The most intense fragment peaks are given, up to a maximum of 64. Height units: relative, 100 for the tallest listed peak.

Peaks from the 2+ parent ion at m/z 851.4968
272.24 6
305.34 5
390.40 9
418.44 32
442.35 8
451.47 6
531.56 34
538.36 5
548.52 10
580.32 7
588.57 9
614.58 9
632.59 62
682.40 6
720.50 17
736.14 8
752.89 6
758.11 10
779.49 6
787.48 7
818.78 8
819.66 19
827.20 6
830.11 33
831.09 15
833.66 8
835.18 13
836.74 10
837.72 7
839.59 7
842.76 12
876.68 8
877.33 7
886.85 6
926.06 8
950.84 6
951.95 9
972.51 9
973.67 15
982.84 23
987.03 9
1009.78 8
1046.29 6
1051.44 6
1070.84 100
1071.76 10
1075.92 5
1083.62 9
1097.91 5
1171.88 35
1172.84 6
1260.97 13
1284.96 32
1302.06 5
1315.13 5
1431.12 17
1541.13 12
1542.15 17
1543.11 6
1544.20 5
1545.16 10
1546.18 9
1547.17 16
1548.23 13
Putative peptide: [TMTpro]-LITPPPPPPSPER
Posterior probability: 0.99
Also possible: n/a
Molecular formula: C73[13C]7H129N17[15N]2O21
Theoretical neutral mass: 1700.9786 Da
Intensity explained: 45%
Bond coverage: 8 of 12
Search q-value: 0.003
Residues the ladder does not order: P8-S10, P11-R13
Ion assignments: 390.40 is a1 or y7++, 418.44 is b1, 531.56 is b2, 614.58 is b3-H2O, 632.59 is b3, 682.40 is y6, 779.49 is y7, 842.76 is precursor-H2O++, 876.68 is y8, 973.67 is y9, 1070.84 is y10, 1071.76 is y10 M+1, 1171.88 is y11, 1172.84 is y11 M+1, 1284.96 is y12, 1302.06 is b10

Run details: The specimen is from Homo sapiens. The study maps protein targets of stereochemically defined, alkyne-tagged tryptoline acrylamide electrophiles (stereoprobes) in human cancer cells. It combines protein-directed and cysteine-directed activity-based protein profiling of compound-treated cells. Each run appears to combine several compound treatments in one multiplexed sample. Sample conditions: strain: Ramos; material: cells. Proteins were digested with trypsin. Fragmentation = CID. Fragment masses are of low resolution, good to about 0.5 m/z.